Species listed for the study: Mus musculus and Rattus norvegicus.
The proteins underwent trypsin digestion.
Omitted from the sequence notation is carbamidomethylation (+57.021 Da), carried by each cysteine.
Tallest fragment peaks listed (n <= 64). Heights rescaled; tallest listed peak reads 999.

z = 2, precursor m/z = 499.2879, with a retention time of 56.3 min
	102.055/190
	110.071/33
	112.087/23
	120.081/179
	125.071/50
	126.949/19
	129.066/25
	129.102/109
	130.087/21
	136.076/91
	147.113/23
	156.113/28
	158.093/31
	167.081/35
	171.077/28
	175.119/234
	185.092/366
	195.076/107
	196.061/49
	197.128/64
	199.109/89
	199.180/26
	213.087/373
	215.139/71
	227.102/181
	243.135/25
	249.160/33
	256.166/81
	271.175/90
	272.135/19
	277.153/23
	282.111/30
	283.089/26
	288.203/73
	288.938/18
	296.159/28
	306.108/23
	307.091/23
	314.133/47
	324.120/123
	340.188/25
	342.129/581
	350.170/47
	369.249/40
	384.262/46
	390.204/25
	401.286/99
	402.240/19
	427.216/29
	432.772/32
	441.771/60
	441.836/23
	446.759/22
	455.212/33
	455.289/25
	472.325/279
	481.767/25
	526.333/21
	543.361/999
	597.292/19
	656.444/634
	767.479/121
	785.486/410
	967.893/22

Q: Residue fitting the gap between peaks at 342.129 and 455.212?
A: Peak-to-peak difference 113.083; matches leucine or isoleucine (L/I), residue mass 113.084.

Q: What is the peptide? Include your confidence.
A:
* DPEIAALIR (confidence 99%)

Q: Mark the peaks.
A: 102.055: E immonium, 112.087: R-NH3 immonium, 158.093: y1-NH3, 175.119: y1, 185.092: a2, 195.076: b2-H2O, 199.109: int. PE-CO, 213.087: b2, 215.139: int. EI-CO, 227.102: int. PE, 243.135: int. EI, 256.166: int. IAA, 271.175: y2-NH3, 288.203: y2, 314.133: a3, 324.120: b3-H2O, 340.188: int. PEI, 342.129: b3, 369.249: int. IAAL, 384.262: y3-NH3, 401.286: y3, 427.216: a4, 432.772: y8-H2O^2, 441.771: y8^2, 455.212: b4, 472.325: y4, 526.333: y5-NH3, 543.361: y5, 597.292: b6, 656.444: y6, 767.479: y7-H2O, 785.486: y7

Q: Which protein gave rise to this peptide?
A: Transmembrane protein 178B (Tmem178b, A0A5F8MQ13, Mus musculus), residues 118 to 126 (not unique: other genes encoding it, 1).